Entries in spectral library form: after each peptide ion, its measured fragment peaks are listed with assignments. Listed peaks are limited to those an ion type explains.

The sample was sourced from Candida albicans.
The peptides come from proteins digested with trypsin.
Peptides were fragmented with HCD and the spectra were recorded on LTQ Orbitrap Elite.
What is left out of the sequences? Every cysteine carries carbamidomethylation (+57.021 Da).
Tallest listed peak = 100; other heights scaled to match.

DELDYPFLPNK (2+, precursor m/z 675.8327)
102.056 10 imm E
120.082 77 imm F
129.103 69 y1-H2O
136.077 100 imm Y
147.114 17 y1
217.083 50 a2
245.078 85 b2
261.159 16 y2
358.211 75 y3
715.418 25 y6
993.506 10 y8
Est. probability: 90%

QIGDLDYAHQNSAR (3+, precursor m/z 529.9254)
101.072 8 a1
110.072 100 imm H
136.077 19 imm Y
145.062 4 internal GD-CO
158.093 13 y1-NH3
173.057 4 internal GD
175.120 24 y1
201.125 6 internal DL-CO
214.156 19 a2
224.141 5 b2-H2O
225.124 8 b2-NH3
229.119 7 internal DL
286.141 4 internal IGD
333.190 4 y3
356.680 19 y6²⁺
392.199 7 y7²⁺
396.191 5 b4-H2O
401.170 5 internal GDLD
447.234 12 y4
473.730 9 y8²⁺
523.921 6 precursor-H2O³⁺
558.266 4 y5-NH3
575.293 25 y5
587.787 7 y10²⁺
624.302 10 b6-H2O
673.812 10 y12²⁺
712.353 24 y6
783.390 14 y7
787.365 4 b7-H2O
858.405 4 b8-H2O
946.455 6 y8
1061.482 5 y9
Est. probability: 99%

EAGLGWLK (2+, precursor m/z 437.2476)
102.056 25 a1
129.103 63 y1-H2O
130.087 55 y1-NH3
147.114 100 y1
159.093 39 imm W
173.093 47 a2
183.078 53 b2-H2O
201.088 23 b2
242.188 11 y2-H2O
260.198 69 y2
353.182 9 b4-H2O
357.194 13 internal LGW
410.205 15 b5-H2O
414.216 11 internal GLGW
446.278 10 y3
503.301 94 y4
616.387 11 y5
673.407 34 y6
Est. probability: 99%

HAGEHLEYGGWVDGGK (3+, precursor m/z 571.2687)
102.056 10 imm E
110.072 100 imm H
129.103 48 y1-H2O
130.087 20 y1-NH3
136.077 35 imm Y
147.114 36 y1
159.093 31 imm W
181.110 8 a2
186.124 7 y2-H2O
187.109 8 y2-NH3
204.135 11 y2
209.105 17 b2
261.157 42 y3
266.618 43 b5²⁺
301.130 7 internal GGW
323.161 17 b6²⁺
324.132 6 internal GEH
376.185 28 y4
387.682 28 b7²⁺
395.169 31 b4
475.254 12 y5
504.234 16 a5
526.237 6 b10²⁺
532.229 51 b5
718.357 7 y7
775.375 25 y8
938.440 16 y9
1067.487 9 y10
Est. probability: 99%

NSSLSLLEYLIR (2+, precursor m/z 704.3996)
102.056 29 imm E
136.077 92 imm Y
174.088 27 a2
175.120 72 y1
185.057 21 b2-NH3
202.084 69 b2
271.105 56 b3-H2O
406.201 20 internal LEY
564.354 23 y4
693.401 30 y5
806.481 56 y6
919.568 24 y7
1006.599 100 y8
1206.718 28 y10
Est. probability: 99%

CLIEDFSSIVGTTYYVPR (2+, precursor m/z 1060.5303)
120.082 19 imm F
133.044 13 a1
136.077 20 imm Y
175.120 41 y1
246.129 100 a2
272.174 42 y2
274.124 73 b2
359.211 11 a3
371.241 14 y3
387.209 30 b3
631.280 10 b5
798.411 11 y6
899.467 12 y7
956.489 62 y8
1055.557 49 y9
1168.636 17 y10
1255.679 21 y11
1342.710 29 y12
1489.773 16 y13
1490.784 17 y13 iso1
1604.795 20 y14
1733.856 29 y15
Est. probability: 99%